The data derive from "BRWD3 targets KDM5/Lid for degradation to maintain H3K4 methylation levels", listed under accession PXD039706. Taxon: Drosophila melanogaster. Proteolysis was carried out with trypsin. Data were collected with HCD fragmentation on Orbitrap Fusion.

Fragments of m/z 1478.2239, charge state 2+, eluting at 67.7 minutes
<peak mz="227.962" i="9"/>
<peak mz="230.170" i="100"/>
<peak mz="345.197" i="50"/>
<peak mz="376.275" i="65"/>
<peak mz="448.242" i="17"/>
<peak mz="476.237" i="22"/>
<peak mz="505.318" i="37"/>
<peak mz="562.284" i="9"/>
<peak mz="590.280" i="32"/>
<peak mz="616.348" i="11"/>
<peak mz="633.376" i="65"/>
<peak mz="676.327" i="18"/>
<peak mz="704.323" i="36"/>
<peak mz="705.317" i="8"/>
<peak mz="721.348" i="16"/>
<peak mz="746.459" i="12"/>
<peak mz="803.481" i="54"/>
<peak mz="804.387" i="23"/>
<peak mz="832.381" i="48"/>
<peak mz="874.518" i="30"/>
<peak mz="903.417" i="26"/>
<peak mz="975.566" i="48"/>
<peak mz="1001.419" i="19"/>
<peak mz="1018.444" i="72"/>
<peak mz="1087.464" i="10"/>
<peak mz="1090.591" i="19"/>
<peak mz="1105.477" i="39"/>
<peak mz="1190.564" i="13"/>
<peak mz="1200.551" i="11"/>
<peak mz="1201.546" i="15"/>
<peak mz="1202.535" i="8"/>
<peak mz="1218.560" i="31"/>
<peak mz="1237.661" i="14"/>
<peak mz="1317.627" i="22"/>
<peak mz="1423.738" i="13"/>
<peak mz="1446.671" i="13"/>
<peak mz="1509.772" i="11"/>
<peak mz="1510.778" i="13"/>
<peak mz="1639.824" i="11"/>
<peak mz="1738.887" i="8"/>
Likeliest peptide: (tmt)-DMNNQADSLVESGQFDTAGIQEK(tmt), probability 0.99
Modified residues: a TMT 6/10/11-plex tag on the N-terminus and a TMT 6/10/11-plex tag on K23
Molecular formula: C118[13C]8H201N31[15N]2O46S
Calculated mass: 2954.4333 Da
Matched intensity: 93%
Cleavages seen: 20 of 22
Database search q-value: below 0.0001
Protein's organism: Drosophila melanogaster
Order taken from the database: S12-Q14
Ions assigned: 230.170 is intact tag; 345.197 is b1; 376.275 is y1; 448.242 is a2; 476.237 is b2; 505.318 is y2; 562.284 is a3; 590.280 is b3; 616.348 is y3-NH3; 633.376 is y3; 676.327 is a4; 704.323 is b4; 746.459 is y4; 803.481 is y5; 804.387 is a5; 832.381 is b5; 874.518 is y6; 903.417 is b6; 975.566 is y7; 1001.419 is b7-NH3; 1018.444 is b7; 1087.464 is b8-H2O; 1090.591 is y8; 1105.477 is b8; 1190.564 is a9; 1200.551 is b9-H2O; 1201.546 is b9-H2O M+1; 1218.560 is b9; 1237.661 is y9; 1317.627 is b10; 1446.671 is b11; 1509.772 is y12; 1510.778 is y12 M+1